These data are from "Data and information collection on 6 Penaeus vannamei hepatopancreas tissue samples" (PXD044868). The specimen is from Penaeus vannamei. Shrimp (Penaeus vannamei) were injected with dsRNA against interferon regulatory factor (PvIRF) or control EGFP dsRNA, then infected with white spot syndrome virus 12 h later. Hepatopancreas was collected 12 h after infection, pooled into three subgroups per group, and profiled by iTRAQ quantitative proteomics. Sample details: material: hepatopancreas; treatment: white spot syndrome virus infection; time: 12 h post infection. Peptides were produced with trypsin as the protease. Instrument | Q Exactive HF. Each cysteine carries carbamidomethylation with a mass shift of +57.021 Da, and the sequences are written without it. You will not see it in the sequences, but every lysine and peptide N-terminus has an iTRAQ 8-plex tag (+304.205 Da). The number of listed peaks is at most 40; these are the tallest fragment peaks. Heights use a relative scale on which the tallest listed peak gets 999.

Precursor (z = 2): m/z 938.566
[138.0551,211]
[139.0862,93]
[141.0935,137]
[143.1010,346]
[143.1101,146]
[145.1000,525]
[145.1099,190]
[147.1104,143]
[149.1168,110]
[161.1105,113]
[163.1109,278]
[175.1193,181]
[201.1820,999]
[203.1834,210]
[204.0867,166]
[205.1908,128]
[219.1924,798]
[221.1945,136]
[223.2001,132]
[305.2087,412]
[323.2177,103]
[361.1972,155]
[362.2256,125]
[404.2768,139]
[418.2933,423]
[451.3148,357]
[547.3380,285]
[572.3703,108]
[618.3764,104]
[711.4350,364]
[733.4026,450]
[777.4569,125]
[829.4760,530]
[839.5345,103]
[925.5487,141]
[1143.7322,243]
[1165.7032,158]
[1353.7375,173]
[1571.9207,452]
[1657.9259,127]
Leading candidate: LEADKPYK
Match probability: 99%
Mods: only the fixed ones; Chemical formula: C65[13C]21H142N19[15N]3O23; Calculated mass: 1875.1234 Da; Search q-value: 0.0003; From protein: Fibronectin type-III domain-containing protein (C7M84_009145, A0A3R7PHX2); Protein positions: 1596-1603; Protein's organism: Penaeus vannamei; Order taken from the database: P6-Y7
Ion assignments: b1 = 418.29, y1 = 451.31, b2 = 547.34, y4^2 = 572.37, b3 = 618.38, y3 = 711.44, b4 = 733.40, y4 = 1143.73, b5 = 1165.70